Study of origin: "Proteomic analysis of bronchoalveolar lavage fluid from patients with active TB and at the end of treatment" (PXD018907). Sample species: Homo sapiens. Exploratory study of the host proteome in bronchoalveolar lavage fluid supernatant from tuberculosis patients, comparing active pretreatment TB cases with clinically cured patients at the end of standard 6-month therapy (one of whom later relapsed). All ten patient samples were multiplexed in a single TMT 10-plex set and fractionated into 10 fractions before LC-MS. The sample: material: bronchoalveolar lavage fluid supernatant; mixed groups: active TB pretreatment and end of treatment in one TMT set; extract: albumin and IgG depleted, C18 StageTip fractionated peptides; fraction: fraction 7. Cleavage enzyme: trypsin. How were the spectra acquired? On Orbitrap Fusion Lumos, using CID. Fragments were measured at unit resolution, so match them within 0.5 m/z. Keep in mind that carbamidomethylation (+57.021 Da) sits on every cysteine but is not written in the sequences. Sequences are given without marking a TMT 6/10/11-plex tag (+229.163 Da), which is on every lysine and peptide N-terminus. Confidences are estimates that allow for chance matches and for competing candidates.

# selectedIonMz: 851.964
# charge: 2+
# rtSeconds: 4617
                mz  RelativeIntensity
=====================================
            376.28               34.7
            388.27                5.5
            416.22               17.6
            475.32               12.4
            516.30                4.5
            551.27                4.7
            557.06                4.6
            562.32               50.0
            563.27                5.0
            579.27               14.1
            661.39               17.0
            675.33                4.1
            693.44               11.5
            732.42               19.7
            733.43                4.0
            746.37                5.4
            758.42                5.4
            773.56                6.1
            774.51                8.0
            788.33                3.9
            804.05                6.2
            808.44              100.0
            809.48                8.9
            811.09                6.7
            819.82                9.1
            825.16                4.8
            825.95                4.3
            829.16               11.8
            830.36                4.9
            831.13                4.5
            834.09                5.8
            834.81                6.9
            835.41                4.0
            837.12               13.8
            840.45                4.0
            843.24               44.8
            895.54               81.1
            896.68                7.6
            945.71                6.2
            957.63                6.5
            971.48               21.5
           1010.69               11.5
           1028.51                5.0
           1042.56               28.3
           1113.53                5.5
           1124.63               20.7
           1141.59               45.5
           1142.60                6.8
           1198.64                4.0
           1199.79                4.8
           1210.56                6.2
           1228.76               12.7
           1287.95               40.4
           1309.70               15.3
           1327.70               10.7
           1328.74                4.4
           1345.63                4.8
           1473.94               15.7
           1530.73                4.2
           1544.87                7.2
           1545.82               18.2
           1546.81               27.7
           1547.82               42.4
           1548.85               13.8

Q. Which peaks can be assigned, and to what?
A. 376.28 = y1 | 388.27 = a1 | 416.22 = b1 | 475.32 = y2 | 551.27 = a2 | 562.32 = y3 | 563.27 = y3 M+1 | 579.27 = b2 | 661.39 = y4 | 675.33 = b3-H2O | 693.44 = b3 | 732.42 = y5 | 733.43 = y5 M+1 | 808.44 = b4 | 809.48 = b4 M+1 | 843.24 = p-H2O 2+ | 895.54 = y6 | 896.68 = y6 M+1 | 971.48 = b5 | 1010.69 = y7 | 1042.56 = b6 | 1113.53 = a7 | 1124.63 = y8 | 1141.59 = b7 | 1142.60 = b7 M+1 | 1210.56 = b8-H2O | 1228.76 = b8 | 1287.95 = y9 | 1309.70 = b9-H2O | 1327.70 = b9 | 1328.74 = b9 M+1

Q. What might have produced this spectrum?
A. WYNDYAVSVK
Conf.: 99%